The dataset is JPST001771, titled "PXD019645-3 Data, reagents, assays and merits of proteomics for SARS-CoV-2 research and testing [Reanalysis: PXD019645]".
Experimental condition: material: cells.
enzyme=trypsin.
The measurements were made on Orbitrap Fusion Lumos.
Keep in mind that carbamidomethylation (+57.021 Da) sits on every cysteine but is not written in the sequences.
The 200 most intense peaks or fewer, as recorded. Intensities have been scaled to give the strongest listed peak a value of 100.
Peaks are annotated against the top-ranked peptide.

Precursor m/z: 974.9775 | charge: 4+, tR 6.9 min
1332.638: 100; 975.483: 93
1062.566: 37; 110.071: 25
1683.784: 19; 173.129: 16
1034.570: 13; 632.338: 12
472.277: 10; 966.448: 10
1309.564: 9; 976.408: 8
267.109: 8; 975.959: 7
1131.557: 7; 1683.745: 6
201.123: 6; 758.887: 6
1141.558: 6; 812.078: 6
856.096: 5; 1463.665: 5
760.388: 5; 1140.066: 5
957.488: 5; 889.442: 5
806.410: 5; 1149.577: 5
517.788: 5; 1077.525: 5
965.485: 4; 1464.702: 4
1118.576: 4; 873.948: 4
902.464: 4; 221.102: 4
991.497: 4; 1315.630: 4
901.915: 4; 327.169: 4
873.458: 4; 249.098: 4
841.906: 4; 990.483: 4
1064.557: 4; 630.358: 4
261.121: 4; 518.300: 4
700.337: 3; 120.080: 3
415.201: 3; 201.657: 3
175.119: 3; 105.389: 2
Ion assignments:
y13: 1332.638
b10: 1062.566
imm. H: 110.071
y16-H2O: 1683.784
a2: 173.129
a10: 1034.570
y6: 632.338
y18-H2O 2+: 966.448
b2: 201.123
b15 2+: 758.887
b23 3+: 812.078
y14: 1463.665
y7: 760.388
b22-H2O 2+: 1140.066
y8: 889.442
y10: 1077.525
b19-H2O 2+: 965.485
y13-NH3: 1315.630
y17 2+: 901.915
int. QPT: 327.169
b17 2+: 873.458
y9: 990.483
b6: 630.358
imm. F: 120.080
y1: 175.119
Peptide: TVATTRPTPHPTGAQTQTTFTTHMPSASTEQPTATSR - highly likely, 90%
PTMs: none | Molecular formula: C163H262N50O59S | Theoretical neutral mass: 3895.8759 Da | Precursor mass error: +1.3 ppm | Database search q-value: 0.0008 | Residues the ladder does not order: T1-V2, A3-R6, P7-H10, P11-Q15, T16-Q17, T18-F20, T21-H23, P25-A27, P32-S36